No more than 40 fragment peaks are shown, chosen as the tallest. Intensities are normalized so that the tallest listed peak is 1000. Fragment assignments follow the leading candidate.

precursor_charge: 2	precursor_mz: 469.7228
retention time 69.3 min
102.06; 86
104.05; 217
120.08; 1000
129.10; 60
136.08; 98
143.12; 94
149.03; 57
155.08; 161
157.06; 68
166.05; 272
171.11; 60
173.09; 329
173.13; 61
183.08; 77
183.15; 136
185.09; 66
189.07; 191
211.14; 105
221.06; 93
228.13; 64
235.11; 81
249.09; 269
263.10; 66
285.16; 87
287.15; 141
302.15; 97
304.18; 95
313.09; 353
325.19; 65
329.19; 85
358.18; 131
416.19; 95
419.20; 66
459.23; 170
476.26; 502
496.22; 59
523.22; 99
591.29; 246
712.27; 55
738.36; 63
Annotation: y2 +PG 173.09, y3 +R 329.19, y4 +F 476.26, y5 +D 591.29, y6 +F 738.36, y2-H2O 155.08, b2-H2O 183.08, a1 102.06, int. FD-CO 235.11, int. FD 263.10, int. FR 304.18, int. DFR 419.20, imm. F 120.08
Possible identities:
1) EAFDFRPG [0.99]
Mods: none | Chemical formula: C43H59N11O13 | Theoretical neutral mass: 937.4294 Da | Protein's organism: Arabidopsis thaliana | Precursor neutral mass: 937.431 Da | Specificity: one end was not made by the enzyme | Residues the ladder does not order: E1-A2, P7-G8

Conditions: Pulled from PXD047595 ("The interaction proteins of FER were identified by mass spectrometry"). Sample: Arabidopsis thaliana. Proteins were proteolysed with trypsin. Spectra from Q Exactive Plus, fragmentation method HCD.